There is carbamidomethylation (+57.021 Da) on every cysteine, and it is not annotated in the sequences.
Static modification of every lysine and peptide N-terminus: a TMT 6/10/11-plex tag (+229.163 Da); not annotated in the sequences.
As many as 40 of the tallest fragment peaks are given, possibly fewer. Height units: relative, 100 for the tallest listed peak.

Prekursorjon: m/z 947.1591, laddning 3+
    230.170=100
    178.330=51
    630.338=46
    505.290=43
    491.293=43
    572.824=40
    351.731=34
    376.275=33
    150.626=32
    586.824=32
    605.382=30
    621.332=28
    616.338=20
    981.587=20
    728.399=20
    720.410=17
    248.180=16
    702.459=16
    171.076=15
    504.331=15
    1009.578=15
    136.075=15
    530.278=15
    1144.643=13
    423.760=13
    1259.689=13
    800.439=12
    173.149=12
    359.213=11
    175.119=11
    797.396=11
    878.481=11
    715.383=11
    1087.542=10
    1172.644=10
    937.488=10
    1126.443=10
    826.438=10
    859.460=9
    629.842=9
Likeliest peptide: KDSGYYSLTAENSSGTDTQK
Confidence: almost certain
Modifications: only the fixed ones; Chemical formula: C113[13C]12H198N27[15N]3O44; Explained intensity: 57%; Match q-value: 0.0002; Protein: Titin (TTN, Q8WZ42); Taxon: Homo sapiens; Measured neutral mass: 2838.455 Da
Matched peaks:
    230.170=100 "intact tag"
    178.330=51 "n/a"
    630.338=46 "b7 2+"
    505.290=43 "b5 2+"
    491.293=43 "n/a"
    572.824=40 "n/a"
    351.731=34 "b2 2+"
    376.275=33 "y1"
    150.626=32 "n/a"
    586.824=32 "b6 2+"
    605.382=30 "y3"
    621.332=28 "b7-H2O 2+"
    616.338=20 "n/a"
    981.587=20 "n/a"
    728.399=20 "b9-H2O 2+"
    720.410=17 "y4"
    248.180=16 "n/a"
    702.459=16 "b2"
    171.076=15 "n/a"
    504.331=15 "y2"
    1009.578=15 "b5"
    136.075=15 "immonium Y"
    530.278=15 "n/a"
    1144.643=13 "a6"
    423.760=13 "b4 2+"
    1259.689=13 "b7"
    800.439=12 "n/a"
    173.149=12 "n/a"
    359.213=11 "n/a"
    175.119=11 "n/a"
    797.396=11 "n/a"
    878.481=11 "y6"
    715.383=11 "n/a"
    1087.542=10 "n/a"
    1172.644=10 "b6"
    937.488=10 "n/a"
    1126.443=10 "n/a"
    826.438=10 "n/a"
    859.460=9 "n/a"
    629.842=9 "n/a"

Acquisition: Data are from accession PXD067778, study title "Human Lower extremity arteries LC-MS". The sample was obtained from Homo sapiens. Conditions of this sample: material: lower extremity artery. The protein sample was treated with trypsin for digestion. MS/MS on TripleTOF 5600, fragmentation by HCD.